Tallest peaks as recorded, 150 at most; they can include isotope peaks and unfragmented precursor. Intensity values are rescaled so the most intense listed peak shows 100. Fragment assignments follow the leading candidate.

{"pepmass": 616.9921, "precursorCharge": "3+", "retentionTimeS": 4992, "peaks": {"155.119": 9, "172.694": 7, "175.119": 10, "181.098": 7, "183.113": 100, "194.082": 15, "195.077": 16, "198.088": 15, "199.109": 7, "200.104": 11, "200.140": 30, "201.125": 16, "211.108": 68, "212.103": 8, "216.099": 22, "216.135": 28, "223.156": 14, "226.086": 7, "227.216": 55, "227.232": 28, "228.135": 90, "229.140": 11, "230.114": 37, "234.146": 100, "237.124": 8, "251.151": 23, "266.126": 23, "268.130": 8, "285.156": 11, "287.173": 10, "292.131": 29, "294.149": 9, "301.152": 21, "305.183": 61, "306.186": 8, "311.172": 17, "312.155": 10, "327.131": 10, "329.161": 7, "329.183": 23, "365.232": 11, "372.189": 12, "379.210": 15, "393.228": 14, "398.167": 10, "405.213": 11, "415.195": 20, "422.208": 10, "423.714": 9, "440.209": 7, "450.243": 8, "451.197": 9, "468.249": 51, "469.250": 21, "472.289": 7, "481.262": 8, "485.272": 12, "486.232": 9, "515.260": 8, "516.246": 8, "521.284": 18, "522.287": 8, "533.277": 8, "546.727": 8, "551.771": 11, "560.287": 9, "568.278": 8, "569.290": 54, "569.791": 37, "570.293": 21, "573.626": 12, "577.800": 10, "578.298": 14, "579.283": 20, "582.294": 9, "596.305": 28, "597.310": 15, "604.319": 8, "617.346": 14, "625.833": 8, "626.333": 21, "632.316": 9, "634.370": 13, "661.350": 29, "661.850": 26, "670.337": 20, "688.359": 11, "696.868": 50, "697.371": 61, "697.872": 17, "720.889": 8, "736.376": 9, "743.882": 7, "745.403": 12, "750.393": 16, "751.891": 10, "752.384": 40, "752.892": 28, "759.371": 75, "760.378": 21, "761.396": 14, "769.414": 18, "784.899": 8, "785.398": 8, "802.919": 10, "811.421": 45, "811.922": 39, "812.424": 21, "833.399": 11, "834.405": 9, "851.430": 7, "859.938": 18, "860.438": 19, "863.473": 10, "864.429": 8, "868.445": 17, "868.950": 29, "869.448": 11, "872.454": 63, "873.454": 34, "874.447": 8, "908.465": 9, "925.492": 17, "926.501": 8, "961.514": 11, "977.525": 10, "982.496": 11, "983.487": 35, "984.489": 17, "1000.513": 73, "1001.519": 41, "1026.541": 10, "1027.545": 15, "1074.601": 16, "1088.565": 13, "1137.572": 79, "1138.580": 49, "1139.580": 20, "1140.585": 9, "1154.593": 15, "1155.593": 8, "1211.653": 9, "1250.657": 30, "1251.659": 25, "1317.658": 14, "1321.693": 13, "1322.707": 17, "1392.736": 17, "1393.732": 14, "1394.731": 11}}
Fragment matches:
ion	m/z
int. NT-H2O	198.088
int. QA	200.104
a2	200.140
b2-NH3	211.108
int. TQ-H2O	212.103
int. NT	216.099
y2-H2O	216.135
int. LH-CO	223.156
b2	228.135
b2+i	229.140
int. TQ	230.114
y2	234.146
int. LH	251.151
int. HQ	266.126
y3-H2O	287.173
int. YQ	292.131
int. TQA	301.152
y3	305.183
y3+i	306.186
b3-H2O	311.172
b3-NH3	312.155
b3	329.183
int. TQAA	372.189
int. LHQ	379.210
int. AALH	393.228
int. QLY	405.213
int. NTQA	415.195
y4	468.249
y4+i	469.250
int. QLYQ	533.277
y9-H2O^2	560.287
int. LYQY	568.278
y9^2	569.290
y9^2+i	569.791
y9^2+2i	570.293
y5-H2O	578.298
y5-NH3	579.283
b6-NH3	582.294
y5	596.305
y5+i	597.310
y10^2	625.833
y11^2	661.350
y11^2+i	661.850
y12-NH3^2	688.359
y12^2	696.868
y12^2+i	697.371
y12^2+2i	697.872
y13-H2O^2	751.891
y13-NH3^2	752.384
y13-NH3^2+i	752.892
y6	759.371
y6+i	760.378
y14^2	811.421
y14^2+i	811.922
y14^2+2i	812.424
y15-NH3^2	859.938
y15-NH3^2+i	860.438
y15^2	868.445
y15^2+i	868.950
y15^2+2i	869.448
y7	872.454
y7+i	873.454
b9	977.525
y8-H2O	982.496
y8-NH3	983.487
y8-NH3+i	984.489
y8	1000.513
y8+i	1001.519
y9	1137.572
y9+i	1138.580
y9+2i	1139.580
y9+3i	1140.585
y10	1250.657
y10+i	1251.659
y11	1321.693
y11+i	1322.707
y12	1392.736
y12+i	1393.732
y12+2i	1394.731
ID: LNTQAALHQLYQYASK [confident, 99%]
PTMs: none | Molecular formula: C83H129N23O25 | Monoisotopic mass: 1847.9530 Da | Mass error: +0.8 ppm | Source protein: Plexin-B2a isoform X1 (plxnb2a.1, A0AC58J7C8) | Protein's organism: Danio rerio

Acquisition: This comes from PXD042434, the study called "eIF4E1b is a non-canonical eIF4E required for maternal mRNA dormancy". The origin of the sample is Danio rerio. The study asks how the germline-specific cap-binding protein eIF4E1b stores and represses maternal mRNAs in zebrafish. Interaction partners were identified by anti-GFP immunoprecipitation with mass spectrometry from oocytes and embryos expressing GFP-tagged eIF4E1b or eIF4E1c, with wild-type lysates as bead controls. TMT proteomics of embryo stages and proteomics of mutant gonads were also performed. enzyme=trypsin. Fragment ions were generated by HCD.